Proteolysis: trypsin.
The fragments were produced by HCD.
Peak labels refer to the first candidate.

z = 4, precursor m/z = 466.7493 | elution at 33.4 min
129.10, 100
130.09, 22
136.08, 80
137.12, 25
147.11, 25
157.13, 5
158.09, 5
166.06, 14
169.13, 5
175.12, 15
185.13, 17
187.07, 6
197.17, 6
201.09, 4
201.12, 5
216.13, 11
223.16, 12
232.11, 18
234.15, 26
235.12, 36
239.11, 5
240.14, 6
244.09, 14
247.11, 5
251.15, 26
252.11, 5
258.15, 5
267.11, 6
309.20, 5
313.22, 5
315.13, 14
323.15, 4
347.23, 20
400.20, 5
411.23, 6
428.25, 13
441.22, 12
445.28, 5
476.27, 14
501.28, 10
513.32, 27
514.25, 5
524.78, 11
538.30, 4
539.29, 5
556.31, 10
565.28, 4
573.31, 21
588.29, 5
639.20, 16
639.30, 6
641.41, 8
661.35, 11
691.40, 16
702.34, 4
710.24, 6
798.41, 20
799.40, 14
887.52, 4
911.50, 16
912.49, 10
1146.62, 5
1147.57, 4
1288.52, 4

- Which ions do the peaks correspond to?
  147.11 → y_1
234.15 → y_2
347.23 → y_3
476.27 → y_4
661.35 → y_6
798.41 → y_7
911.50 → y_8
524.78 → y_9^2
573.31 → y_10^2
313.22 → b_3
428.25 → b_4
556.31 → b_5
129.10 → y_1-H2O
130.09 → y_1-NH3
216.13 → y_2-H2O
411.23 → b_4-NH3
538.30 → b_5-H2O
539.29 → b_5-NH3
799.40 → b_7-NH3
400.20 → b_7-NH3^2
157.13 → int(LA-CO)
185.13 → int(LA)
187.07 → int(AD)
201.09 → int(AE)
201.12 → int(LS)
223.16 → int(HL-CO)
235.12 → int(PH)
244.09 → int(DQ)
251.15 → int(HL)
252.11 → int(HN)
315.13 → int(ADQ)
323.15 → int(HNA)
136.08 → immonium Y

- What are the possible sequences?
  KLADQYPHLHNAELSK, probability 0.99

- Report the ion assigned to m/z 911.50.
  m/z 911.50: y_8, the last 8 residues (LHNAELSK), charge 1+.

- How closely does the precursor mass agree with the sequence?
  The mass error is +2.2 ppm, as the calculated m/z is 466.7483.

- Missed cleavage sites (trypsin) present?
  Yes: after K1 (1 in all).

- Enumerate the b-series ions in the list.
  b3, b4 and b5.